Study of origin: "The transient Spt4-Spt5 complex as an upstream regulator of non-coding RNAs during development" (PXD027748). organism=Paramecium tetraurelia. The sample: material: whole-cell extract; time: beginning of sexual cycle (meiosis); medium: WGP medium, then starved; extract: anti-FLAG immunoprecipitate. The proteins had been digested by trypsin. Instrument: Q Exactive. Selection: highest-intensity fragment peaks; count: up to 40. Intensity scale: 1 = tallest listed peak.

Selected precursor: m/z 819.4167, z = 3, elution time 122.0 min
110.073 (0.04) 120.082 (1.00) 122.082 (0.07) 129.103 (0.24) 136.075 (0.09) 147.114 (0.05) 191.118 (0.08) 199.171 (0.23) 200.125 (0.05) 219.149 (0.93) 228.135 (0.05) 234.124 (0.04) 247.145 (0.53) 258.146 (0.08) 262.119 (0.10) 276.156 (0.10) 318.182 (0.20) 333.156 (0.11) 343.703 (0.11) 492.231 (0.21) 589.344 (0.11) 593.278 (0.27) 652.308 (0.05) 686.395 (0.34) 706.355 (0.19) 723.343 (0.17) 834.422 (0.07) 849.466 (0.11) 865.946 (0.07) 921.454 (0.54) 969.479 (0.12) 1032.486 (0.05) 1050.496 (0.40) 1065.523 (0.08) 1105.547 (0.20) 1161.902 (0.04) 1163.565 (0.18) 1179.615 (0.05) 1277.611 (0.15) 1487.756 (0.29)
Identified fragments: y1 = 147.114, y2 = 276.156, y4 = 492.231, y5 = 593.278, y6 = 706.355, y7 = 834.422, y8 = 921.454, y9 = 1050.496, y10 = 1163.565, y11 = 1277.611, y13 = 1487.756, y15^2 = 865.946, y19^2 = 1105.547, b2 = 247.145, b3 = 318.182, b8 = 969.479, b10 = 1179.615, y1-18 = 129.103, y2-18 = 258.146, y9-18 = 1032.486, a2 = 219.149, int(LN) = 228.135, int(FN-28) = 234.124, int(FN) = 262.119, int(AFN) = 333.156, Imm-F = 120.082
Suggested sequence: FVAFNFKDPLNLESQLTSEEK
P(correct): 99%
Alternative assignments: nothing close
Calculated mass: 2455.2271 Da; Precursor mass error: +0.5 ppm; Matched intensity: 80%; Protein match: glutaryl-CoA dehydrogenase (ETF) (GSPATT00023352001, A0E4G1); Organism: Paramecium tetraurelia; Observed mass: 2455.228 Da